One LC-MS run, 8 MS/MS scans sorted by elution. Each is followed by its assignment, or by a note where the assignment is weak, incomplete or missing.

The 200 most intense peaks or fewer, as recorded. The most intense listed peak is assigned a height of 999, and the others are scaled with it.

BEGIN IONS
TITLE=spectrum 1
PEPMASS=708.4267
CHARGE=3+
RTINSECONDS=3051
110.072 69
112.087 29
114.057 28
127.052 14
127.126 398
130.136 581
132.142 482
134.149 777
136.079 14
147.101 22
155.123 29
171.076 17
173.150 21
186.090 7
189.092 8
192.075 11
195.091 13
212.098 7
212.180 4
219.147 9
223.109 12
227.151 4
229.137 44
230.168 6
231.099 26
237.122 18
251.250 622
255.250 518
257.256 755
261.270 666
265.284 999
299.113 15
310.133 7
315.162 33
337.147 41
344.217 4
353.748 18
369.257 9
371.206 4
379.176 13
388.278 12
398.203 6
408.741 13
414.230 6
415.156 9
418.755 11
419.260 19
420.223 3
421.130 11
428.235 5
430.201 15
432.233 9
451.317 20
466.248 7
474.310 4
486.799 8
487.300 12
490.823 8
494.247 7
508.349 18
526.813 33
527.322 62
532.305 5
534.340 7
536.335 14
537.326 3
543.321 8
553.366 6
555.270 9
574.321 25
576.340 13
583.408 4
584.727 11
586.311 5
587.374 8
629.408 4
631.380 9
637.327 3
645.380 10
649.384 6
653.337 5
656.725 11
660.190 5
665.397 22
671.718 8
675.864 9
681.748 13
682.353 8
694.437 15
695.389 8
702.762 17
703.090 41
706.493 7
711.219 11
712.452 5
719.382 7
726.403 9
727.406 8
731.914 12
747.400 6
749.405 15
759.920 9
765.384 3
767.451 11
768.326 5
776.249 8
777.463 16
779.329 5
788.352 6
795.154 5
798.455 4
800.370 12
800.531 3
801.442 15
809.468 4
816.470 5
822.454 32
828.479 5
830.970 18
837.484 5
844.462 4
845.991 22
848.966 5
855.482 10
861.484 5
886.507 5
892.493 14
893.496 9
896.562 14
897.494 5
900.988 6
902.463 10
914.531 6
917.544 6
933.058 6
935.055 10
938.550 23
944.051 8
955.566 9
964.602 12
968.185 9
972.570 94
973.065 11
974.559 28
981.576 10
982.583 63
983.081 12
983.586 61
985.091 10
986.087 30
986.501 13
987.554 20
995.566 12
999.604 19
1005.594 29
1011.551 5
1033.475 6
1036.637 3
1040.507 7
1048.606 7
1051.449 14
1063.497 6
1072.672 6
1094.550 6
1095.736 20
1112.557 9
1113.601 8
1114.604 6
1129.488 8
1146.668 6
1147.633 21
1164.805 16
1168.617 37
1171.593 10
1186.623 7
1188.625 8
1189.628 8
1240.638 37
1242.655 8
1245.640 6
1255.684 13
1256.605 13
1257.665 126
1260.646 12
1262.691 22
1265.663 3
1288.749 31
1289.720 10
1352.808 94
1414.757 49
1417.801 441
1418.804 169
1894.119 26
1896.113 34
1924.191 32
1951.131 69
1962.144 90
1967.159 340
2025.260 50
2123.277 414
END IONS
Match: [+304.2071]-K[+304.2071]AEDVHEVRK[+304.2071] - likely, 80%; another sequence or form - long shot, 20%
Assigned peaks:
110.072  H immonium
112.087  R-NH3 immonium
127.126  reporter
130.136  reporter
132.142  reporter
134.149  reporter
353.748  y3²⁺
369.257  b1²⁺
451.317  y1
486.799  y5²⁺
526.813  b4²⁺
527.322  y6-H2O²⁺
536.335  y6²⁺
576.340  b5²⁺
702.762  p-NH3³⁺
703.090  p-NH3³⁺+i
706.493  y3
828.479  b9-NH3²⁺
955.566  y5-NH3
1288.749  b6
1417.801  b7
1418.804  b7+i
2123.277  p

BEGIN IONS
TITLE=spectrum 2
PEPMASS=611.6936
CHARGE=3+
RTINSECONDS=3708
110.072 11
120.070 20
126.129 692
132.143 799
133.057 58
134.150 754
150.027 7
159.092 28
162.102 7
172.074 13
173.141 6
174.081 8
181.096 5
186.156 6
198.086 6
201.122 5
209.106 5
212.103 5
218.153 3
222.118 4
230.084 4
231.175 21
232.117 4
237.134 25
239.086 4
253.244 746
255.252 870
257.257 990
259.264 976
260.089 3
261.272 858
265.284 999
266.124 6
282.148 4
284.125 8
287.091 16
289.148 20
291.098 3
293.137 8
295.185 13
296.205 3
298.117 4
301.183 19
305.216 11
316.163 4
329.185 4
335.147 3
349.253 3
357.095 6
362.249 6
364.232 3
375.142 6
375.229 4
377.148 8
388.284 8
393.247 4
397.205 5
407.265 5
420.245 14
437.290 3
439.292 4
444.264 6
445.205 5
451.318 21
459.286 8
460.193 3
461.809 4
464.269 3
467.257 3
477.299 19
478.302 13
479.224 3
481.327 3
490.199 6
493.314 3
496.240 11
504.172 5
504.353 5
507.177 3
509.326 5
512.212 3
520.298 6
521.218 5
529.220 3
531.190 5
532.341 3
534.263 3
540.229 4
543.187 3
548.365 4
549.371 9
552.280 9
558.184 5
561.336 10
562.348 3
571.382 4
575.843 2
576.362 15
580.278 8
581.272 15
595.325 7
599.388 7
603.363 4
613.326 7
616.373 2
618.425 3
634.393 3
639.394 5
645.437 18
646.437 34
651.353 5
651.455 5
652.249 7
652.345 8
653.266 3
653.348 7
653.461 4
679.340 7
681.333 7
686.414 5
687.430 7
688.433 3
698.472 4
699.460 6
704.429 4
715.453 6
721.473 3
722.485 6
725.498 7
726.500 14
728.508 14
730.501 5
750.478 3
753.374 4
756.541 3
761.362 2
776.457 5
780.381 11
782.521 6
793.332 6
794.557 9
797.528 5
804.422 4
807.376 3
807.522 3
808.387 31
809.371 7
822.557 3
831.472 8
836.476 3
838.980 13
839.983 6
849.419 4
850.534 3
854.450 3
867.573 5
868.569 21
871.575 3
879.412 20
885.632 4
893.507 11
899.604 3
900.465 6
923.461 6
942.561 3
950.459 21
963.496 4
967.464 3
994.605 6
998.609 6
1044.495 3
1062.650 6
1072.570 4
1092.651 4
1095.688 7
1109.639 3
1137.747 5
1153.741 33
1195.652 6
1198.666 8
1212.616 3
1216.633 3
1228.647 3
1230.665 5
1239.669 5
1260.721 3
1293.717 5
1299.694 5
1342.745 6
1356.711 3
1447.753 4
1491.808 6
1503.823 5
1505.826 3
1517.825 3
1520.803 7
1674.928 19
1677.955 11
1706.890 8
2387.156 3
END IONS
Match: [+304.2071]-DC[+57.0215]VEAAK[+304.2071]K[+304.2071] - very likely, 90%
Assigned peaks:
126.129  reporter
132.143  reporter
134.150  reporter
305.216  tag ion
420.245  b1
451.318  y1
552.280  a2
580.278  b2
651.353  a3
679.340  b3
808.387  b4
879.412  b5
950.459  b6

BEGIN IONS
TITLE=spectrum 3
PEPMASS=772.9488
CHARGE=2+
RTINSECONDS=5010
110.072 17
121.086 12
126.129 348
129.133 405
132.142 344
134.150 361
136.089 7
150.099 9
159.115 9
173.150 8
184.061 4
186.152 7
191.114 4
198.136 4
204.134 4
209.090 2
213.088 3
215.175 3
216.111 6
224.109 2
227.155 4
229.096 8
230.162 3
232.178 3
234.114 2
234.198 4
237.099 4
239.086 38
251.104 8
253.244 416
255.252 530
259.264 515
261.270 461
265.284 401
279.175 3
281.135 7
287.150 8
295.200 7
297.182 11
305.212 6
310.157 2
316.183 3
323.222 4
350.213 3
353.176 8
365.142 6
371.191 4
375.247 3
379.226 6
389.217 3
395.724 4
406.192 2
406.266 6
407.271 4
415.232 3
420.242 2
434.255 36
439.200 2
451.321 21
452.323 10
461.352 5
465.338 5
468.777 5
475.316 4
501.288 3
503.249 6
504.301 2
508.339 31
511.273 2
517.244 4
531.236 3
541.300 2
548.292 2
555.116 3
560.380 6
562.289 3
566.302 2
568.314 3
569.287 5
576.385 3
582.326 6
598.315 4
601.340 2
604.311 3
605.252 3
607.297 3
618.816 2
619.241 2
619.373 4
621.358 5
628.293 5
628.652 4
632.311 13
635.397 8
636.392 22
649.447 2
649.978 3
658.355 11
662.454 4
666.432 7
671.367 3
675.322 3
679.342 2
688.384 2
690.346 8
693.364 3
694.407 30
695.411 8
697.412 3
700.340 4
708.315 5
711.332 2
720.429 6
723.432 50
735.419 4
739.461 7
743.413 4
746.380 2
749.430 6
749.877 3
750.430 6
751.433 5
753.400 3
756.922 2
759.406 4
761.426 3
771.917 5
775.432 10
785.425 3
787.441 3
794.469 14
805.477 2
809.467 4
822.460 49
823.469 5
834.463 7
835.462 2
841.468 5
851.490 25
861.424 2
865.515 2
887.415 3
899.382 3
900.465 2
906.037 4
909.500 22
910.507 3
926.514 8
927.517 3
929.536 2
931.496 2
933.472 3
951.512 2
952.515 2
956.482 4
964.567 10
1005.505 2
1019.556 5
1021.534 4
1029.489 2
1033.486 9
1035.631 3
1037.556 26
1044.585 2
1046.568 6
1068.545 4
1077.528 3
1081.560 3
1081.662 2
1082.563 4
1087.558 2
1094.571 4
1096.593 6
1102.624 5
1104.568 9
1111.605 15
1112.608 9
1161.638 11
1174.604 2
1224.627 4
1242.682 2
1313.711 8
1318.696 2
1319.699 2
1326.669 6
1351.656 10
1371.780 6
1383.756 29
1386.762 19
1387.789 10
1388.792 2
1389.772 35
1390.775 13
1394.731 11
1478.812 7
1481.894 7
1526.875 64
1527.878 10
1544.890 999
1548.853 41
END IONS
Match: [+304.2071]-EFLQSQGK[+304.2071] - very likely, 90%
Assigned peaks:
126.129  reporter
129.133  reporter
132.142  reporter
134.150  reporter
305.212  tag ion
406.266  a1
434.255  b1
451.321  y1
452.323  y1+i
508.339  y2
619.373  y3-NH3
636.392  y3
694.407  b3
695.411  b3+i
723.432  y4
794.469  a4
822.460  b4
823.469  b4+i
834.463  y5-NH3
835.462  y5-NH3+i
851.490  y5
909.500  b5
910.507  b5+i
964.567  y6
1019.556  b6-H2O
1037.556  b6
1094.571  b7
1544.890  p

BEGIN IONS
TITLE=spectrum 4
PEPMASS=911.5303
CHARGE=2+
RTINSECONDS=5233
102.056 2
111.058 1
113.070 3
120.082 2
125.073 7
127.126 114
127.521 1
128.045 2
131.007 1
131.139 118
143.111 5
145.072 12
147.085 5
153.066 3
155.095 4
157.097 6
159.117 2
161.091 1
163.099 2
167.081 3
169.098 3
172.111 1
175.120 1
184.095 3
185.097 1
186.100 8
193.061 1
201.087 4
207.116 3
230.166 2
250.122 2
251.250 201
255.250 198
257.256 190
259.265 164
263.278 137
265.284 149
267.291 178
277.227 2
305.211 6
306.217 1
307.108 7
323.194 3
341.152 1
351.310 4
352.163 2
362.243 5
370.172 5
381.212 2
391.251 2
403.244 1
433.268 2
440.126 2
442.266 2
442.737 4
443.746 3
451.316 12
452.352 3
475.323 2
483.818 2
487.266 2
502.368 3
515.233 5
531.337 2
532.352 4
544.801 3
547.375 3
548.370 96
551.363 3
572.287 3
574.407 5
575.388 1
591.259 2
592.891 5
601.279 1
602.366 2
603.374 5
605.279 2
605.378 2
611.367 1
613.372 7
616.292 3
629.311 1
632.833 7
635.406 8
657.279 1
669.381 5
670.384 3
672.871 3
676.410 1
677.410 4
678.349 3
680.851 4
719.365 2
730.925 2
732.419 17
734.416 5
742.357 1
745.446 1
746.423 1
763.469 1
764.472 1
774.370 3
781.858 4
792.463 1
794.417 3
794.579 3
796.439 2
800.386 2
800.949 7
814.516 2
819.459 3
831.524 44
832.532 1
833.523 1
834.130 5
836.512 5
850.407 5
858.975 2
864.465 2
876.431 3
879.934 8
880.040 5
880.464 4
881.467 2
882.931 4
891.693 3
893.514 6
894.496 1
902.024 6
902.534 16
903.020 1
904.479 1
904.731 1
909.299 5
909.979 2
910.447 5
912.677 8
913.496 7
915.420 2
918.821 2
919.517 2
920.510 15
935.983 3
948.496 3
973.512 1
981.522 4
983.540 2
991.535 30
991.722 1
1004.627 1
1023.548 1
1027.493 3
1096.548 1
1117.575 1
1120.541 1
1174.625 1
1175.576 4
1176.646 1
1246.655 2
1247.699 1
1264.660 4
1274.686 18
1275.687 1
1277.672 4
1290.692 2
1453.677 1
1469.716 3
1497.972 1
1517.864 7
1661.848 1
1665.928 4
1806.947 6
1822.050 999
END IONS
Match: [+304.2071]-GLGAESTAPSVPK[+304.2071] - very likely, 90%
Assigned peaks:
102.056  E immonium
127.126  reporter
131.139  reporter
305.211  tag ion
306.217  tag ion+i
451.316  y1
475.323  b2
548.370  y2
603.374  b4
732.419  b5
831.524  y5
832.532  y5+i
991.535  b8
1274.686  b11
1275.687  b11+i
1822.050  p

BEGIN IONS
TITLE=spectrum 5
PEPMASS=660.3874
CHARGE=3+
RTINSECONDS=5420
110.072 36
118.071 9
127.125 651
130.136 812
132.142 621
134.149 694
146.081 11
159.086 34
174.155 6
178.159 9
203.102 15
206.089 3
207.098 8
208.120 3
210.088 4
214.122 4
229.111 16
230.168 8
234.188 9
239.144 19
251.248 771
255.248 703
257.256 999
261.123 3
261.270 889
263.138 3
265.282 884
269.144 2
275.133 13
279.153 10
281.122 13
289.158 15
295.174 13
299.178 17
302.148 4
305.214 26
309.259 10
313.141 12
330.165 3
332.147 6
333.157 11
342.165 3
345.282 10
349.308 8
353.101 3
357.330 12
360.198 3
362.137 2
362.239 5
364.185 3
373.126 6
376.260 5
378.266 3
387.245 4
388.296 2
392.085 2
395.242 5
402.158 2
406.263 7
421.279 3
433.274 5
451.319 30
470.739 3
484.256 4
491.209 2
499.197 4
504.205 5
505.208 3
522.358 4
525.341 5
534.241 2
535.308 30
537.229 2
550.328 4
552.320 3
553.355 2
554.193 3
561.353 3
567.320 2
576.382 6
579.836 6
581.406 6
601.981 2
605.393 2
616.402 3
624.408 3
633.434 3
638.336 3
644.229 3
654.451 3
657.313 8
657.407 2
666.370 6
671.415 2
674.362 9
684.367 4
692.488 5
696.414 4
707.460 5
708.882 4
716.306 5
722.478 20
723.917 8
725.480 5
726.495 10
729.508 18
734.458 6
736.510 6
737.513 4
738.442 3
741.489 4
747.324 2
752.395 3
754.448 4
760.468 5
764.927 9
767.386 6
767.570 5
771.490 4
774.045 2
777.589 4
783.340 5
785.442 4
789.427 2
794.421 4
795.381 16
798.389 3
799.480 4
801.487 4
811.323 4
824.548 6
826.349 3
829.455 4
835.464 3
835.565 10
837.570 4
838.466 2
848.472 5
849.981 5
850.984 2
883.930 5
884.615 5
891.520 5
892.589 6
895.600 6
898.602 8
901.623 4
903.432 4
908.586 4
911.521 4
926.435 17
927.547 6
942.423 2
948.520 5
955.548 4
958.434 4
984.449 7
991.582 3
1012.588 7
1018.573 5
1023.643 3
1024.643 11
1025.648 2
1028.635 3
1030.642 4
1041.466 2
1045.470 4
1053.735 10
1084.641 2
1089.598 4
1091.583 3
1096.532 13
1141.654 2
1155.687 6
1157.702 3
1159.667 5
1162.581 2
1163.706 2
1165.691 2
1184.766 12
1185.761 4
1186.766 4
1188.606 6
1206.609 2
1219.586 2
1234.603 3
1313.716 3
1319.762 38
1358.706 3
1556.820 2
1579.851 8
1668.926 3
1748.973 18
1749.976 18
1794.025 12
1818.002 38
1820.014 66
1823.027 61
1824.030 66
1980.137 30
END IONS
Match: [+304.2071]-TEMEMGLK[+304.2071]K[+304.2071] - very likely, 90%
Assigned peaks:
127.125  reporter
130.136  reporter
132.142  reporter
134.149  reporter
305.214  tag ion
378.266  a1
406.263  b1
451.319  y1
535.308  b2
657.407  y6²⁺
764.927  b8²⁺
767.386  a4
795.381  b4
926.435  b5
1053.735  y4
1096.532  b7
1184.766  y5
1185.761  y5+i
1186.766  y5+2i

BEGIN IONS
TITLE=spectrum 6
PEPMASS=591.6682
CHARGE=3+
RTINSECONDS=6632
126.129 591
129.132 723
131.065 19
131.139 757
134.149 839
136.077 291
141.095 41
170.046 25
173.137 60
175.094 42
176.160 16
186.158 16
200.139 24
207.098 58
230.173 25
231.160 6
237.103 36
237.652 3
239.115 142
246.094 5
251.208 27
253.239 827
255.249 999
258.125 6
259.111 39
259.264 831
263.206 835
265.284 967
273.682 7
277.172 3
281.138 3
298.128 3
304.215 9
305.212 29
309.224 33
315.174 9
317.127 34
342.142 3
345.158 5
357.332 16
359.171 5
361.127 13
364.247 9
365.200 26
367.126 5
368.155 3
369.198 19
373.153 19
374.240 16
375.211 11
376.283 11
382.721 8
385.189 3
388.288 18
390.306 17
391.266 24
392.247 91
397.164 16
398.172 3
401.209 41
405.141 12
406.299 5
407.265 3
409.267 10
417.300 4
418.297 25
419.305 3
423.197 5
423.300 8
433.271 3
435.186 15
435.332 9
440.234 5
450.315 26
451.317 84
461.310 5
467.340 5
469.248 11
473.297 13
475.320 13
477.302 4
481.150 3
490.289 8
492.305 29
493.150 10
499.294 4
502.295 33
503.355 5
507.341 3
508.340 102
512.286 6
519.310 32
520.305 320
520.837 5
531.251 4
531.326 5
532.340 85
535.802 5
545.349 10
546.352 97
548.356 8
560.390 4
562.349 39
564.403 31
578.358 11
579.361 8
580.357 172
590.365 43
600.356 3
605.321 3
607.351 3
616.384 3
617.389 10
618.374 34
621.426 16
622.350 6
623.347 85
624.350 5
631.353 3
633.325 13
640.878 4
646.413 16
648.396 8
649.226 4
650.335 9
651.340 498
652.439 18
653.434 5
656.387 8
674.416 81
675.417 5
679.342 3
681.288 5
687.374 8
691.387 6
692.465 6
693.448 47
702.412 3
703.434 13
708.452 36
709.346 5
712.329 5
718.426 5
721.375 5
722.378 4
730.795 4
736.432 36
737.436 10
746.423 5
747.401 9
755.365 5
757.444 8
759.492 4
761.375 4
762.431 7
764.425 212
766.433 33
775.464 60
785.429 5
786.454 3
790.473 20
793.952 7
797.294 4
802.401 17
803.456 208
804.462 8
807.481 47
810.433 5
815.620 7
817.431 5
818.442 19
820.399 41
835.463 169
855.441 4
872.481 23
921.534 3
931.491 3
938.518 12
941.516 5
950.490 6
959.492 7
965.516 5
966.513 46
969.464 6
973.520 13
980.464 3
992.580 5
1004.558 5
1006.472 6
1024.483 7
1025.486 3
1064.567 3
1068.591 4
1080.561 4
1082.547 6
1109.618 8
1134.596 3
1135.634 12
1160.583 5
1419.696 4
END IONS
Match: [+304.2071]-SQMLAMNIEK[+304.2071] - near certain, 99%
Assigned peaks:
126.129  reporter
129.132  reporter
131.139  reporter
134.149  reporter
305.212  tag ion
317.127  int AMN
359.171  int MNI
364.247  a1
392.247  b1
451.317  y1
492.305  a2
502.295  b2-H2O
520.305  b2
562.349  y2-H2O
580.357  y2
623.347  a3
624.350  a3+i
633.325  b3-H2O
651.340  b3
691.387  y9²⁺
693.448  y3
736.432  a4
737.436  a4+i
746.423  b4-H2O
747.401  b4-NH3
764.425  b4
790.473  y4-NH3
807.481  y4
818.442  b5-NH3
835.463  b5
938.518  y5
966.513  b6
1080.561  b7

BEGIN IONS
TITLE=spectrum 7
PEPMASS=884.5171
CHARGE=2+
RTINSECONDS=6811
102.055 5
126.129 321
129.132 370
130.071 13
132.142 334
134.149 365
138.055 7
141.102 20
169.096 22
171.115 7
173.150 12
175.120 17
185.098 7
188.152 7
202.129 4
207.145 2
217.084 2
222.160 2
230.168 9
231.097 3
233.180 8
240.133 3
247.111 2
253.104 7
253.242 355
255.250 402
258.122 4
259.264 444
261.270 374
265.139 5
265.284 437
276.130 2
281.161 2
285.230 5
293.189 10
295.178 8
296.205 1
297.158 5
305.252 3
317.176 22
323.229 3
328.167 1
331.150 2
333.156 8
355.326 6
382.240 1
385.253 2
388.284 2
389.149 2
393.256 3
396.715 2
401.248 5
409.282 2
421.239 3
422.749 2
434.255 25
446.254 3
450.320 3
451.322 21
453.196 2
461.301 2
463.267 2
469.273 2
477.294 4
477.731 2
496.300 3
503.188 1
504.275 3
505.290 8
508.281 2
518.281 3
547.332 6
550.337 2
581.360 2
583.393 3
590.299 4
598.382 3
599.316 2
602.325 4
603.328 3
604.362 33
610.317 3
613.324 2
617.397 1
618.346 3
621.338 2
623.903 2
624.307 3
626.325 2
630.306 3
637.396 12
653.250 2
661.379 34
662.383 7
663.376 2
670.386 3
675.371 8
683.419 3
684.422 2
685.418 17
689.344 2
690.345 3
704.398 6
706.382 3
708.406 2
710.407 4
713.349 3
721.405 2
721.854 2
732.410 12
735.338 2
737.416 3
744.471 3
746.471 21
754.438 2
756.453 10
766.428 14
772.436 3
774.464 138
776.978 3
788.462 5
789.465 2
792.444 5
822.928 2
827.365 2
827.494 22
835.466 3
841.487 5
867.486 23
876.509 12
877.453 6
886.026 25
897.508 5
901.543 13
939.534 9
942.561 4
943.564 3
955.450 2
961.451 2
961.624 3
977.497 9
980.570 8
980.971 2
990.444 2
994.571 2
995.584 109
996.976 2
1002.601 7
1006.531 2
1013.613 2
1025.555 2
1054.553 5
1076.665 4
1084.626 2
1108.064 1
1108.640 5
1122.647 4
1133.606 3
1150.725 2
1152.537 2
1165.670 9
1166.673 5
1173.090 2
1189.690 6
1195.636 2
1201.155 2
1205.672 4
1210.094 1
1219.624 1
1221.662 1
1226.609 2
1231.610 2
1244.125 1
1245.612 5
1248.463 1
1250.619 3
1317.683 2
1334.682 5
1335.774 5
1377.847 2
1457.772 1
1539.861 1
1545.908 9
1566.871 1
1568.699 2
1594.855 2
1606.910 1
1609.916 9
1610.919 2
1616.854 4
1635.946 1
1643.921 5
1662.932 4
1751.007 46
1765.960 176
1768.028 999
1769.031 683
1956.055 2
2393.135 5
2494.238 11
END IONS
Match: [+304.2071]-QNQLLTEWK[+304.2071] - very likely, 90%
Assigned peaks:
102.055  E immonium
126.129  reporter
129.132  reporter
132.142  reporter
134.149  reporter
434.255  y4²⁺
451.322  y1
547.332  y6²⁺
637.396  y2
675.371  b3
766.428  y3
788.462  b4
789.465  b4+i
867.486  y4
901.543  b5
980.570  y5
1002.601  b6
1335.774  y8
1768.028  p
1769.031  p+i
Further peaks fit a co-eluting peptide: [+304.2071]-EAVGIPAAASFK[+304.2071] [z=2] - b2 505.290, b3 604.362, b4 661.379, y3 685.418, y4 756.453, b5 774.464, y5 827.494, b7 942.561, y7 995.584, b9 1084.626

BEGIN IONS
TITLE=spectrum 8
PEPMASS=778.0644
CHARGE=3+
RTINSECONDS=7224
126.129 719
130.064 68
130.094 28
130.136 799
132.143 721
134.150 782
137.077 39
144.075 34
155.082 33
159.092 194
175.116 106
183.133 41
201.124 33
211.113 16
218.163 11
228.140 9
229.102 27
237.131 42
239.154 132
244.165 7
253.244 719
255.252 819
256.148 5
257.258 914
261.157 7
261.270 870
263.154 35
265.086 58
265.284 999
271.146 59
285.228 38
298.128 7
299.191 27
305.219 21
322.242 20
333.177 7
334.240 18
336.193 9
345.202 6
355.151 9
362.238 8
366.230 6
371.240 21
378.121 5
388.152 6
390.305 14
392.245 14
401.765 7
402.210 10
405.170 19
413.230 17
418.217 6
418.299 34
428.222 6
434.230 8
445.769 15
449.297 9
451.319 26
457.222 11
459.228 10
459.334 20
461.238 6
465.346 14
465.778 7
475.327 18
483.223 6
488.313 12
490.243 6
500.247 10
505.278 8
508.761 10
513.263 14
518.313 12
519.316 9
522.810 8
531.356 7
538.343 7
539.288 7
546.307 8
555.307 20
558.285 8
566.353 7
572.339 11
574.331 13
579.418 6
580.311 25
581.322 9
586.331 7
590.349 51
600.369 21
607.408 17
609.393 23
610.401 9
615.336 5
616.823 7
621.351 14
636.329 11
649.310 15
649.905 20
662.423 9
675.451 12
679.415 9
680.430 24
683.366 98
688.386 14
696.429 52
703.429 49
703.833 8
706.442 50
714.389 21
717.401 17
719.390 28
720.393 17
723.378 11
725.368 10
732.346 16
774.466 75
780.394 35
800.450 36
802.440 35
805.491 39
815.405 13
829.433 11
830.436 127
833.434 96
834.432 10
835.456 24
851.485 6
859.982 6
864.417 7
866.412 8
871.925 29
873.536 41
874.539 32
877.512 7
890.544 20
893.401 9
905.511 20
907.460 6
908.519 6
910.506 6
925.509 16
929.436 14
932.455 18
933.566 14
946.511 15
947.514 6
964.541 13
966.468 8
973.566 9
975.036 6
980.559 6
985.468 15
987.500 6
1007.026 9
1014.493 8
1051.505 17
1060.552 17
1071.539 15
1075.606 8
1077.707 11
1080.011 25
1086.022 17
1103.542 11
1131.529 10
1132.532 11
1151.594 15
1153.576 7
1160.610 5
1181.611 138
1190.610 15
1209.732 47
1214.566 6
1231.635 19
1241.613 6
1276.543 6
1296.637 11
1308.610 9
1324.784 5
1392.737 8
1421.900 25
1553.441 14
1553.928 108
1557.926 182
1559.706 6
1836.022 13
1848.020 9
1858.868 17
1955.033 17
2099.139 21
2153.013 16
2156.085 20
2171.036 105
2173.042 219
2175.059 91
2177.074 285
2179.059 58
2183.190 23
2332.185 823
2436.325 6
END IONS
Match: [+304.2071]-GLDIAMMDMC[+57.0215]PGEK[+304.2071]R - very likely, 90%
Assigned peaks:
126.129  reporter
130.136  reporter
132.143  reporter
134.150  reporter
175.116  y1
334.240  a1
362.238  b1
445.769  y5²⁺
475.327  b2
572.339  b3-H2O
590.349  b3
703.429  b4
774.466  b5
871.925  y12²⁺
877.512  a6
890.544  y5
905.511  b6
929.436  y13²⁺
1151.594  b8
1181.611  y7
1296.637  y8
2332.185  p

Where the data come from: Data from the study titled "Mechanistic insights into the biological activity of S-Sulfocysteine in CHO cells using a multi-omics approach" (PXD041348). The sample originates from Cricetulus griseus. Recorded for this sample: run type: fraction series; strain: CHO-K1 GS; material: cells; extract: tryptic peptides, high pH reversed-phase fraction; fraction: fraction 3. The sample was digested using trypsin. Acquisition was done on timsTOF Pro.